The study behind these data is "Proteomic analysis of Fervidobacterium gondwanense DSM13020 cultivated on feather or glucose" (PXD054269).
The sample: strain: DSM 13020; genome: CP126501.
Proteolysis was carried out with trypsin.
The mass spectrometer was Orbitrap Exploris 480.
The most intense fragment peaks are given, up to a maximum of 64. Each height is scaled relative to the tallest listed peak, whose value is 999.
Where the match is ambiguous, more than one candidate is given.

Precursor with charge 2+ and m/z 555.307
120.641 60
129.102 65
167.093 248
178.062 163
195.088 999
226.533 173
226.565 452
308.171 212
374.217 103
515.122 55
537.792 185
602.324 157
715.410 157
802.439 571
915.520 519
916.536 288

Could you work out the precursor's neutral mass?
1108.599 Da, where the mass equals 2 times (m/z − 1.00728).

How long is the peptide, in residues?
Residue count: 10.

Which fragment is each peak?
167.093 = a2; 195.088 = b2; 308.171 = b3; 374.217 = y3; 602.324 = y5; 715.410 = y6; 802.439 = y7; 915.520 = y8

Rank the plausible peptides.
GHLSLVEQAR [confident]

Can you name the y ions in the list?
y3, y5, y6, y7 and y8.

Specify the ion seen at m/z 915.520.
The peak at m/z 915.520 comes from y8, that is, the last 8 residues (LSLVEQAR), charge 1+.